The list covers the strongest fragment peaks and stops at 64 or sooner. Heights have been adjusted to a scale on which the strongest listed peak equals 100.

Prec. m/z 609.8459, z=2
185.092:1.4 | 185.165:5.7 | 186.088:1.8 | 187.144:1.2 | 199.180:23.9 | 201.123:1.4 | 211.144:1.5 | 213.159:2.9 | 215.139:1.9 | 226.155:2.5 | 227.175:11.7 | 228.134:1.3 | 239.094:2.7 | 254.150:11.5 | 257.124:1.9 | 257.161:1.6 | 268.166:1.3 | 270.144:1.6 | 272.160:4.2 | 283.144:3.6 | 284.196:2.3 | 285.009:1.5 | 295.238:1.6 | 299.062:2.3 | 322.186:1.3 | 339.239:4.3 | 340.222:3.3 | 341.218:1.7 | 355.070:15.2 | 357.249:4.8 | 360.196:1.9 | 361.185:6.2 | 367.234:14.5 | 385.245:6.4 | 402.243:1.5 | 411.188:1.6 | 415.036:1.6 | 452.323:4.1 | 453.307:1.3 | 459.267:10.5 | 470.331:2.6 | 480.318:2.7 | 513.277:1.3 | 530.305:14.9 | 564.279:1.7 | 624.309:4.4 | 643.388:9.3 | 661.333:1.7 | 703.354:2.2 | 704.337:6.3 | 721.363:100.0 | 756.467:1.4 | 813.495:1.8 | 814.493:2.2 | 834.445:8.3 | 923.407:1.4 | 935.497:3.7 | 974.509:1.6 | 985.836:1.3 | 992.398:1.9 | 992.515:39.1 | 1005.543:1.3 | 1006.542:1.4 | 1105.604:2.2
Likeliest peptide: LLGTIPGSTGFR - 0.99
Modified residues: none
Molecular formula: C55H91N15O16
Monoisotopic mass: 1217.6768 Da
Precursor mass error: +0.3 ppm
Share of listed intensity explained: 68%
Bonds covered: 7 of 11
Protein: RecBCD enzyme subunit RecD (recD, Q8KDI0)
Species: Chlorobaculum tepidum
Observed mass: 1217.677 Da
Order taken from the database: G7-G10, F11-R12
What each peak is:
- 187.144: internal TI-CO
- 199.180: a2
- 211.144: internal IP
- 215.139: internal TI
- 227.175: b2
- 254.150: internal LGT-H2O
- 268.166: internal IPG
- 272.160: internal LGT
- 284.196: b3
- 322.186: y2
- 357.249: a4
- 361.185: y7++
- 367.234: b4-H2O
- 385.245: b4
- 480.318: b5-H2O
- 624.309: y6
- 703.354: y7-H2O
- 704.337: y7-NH3
- 721.363: y7
- 834.445: y8
- 935.497: y9
- 974.509: y10-H2O
- 992.515: y10
- 1105.604: y11
Probable second peptide in the scan: VLM(ox)KPATPGTGLIAGGAVR/3 at m/z 609.02, with b2 213.159, b3 360.196, y4 402.243, y5 459.267, y6 530.305, y7 643.388, y9 813.495

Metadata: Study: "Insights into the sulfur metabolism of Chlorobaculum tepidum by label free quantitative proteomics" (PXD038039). The sample is from Chlorobaculum tepidum TLS. Recorded for this sample: material: whole cell lysate; time: 40 hours post incubation. The digest was prepared with trypsin. Peptides were fragmented with HCD.